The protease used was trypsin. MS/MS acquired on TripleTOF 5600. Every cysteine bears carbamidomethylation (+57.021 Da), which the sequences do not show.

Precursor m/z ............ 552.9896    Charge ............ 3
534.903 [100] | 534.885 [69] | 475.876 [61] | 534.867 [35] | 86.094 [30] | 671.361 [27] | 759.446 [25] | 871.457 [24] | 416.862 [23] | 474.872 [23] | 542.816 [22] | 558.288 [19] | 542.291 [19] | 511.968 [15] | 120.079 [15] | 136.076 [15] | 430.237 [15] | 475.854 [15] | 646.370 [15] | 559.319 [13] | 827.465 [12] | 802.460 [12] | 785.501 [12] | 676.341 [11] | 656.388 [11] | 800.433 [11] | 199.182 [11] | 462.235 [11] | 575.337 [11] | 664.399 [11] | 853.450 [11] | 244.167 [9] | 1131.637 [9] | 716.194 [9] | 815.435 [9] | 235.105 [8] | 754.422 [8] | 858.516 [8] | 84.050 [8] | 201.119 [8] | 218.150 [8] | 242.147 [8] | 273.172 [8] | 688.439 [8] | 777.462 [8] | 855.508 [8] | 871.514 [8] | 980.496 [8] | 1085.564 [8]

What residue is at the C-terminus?
Lysine, i.e. K.

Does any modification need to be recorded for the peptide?
No modifications to list.

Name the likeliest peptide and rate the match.
1. YAVQLINALIQDPAK (90%)

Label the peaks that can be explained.
86.094 [immonium L/I] | 671.361 [y6+] | 558.288 [y5+] | 136.076 [immonium Y] | 430.237 [y4+] | 802.460 [b7+] | 462.235 [b4+] | 235.105 [b2+] | 218.150 [y2+] | 855.508 [y8+]

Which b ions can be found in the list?
b2, b4 and b7.

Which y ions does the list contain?
y2, y4, y5, y6 and y8.